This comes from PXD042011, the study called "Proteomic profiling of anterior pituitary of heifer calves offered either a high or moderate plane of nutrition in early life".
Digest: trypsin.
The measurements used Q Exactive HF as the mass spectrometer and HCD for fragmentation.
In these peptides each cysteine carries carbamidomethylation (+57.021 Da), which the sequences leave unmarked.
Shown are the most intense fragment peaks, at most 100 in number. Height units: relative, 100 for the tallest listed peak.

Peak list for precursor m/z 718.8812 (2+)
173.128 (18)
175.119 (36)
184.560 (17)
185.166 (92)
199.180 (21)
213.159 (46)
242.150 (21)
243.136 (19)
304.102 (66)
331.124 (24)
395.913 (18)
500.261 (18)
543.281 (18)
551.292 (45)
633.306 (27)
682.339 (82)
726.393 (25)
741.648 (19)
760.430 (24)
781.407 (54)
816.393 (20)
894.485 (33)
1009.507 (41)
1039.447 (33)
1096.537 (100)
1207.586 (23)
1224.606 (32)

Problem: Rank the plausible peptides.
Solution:
1. VLQSDLVMNVYR: 99%

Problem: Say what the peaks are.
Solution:
| m/z | ion |
|---|---|
| 175.119 | y1 |
| 185.166 | a2 |
| 213.159 | b2 |
| 242.150 | int(LQ) |
| 331.124 | int(QSD) |
| 543.281 | b5 |
| 551.292 | y4 |
| 682.339 | y5 |
| 781.407 | y6 |
| 894.485 | y7 |
| 1009.507 | y8 |
| 1096.537 | y9 |
| 1207.586 | y10-NH3 |
| 1224.606 | y10 |

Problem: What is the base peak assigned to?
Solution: m/z 1096.537 corresponds to y9, i.e. the last 9 residues (SDLVMNVYR), charge 1+.

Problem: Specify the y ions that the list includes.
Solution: y1, y4, y5, y6, y7, y8, y9 and y10.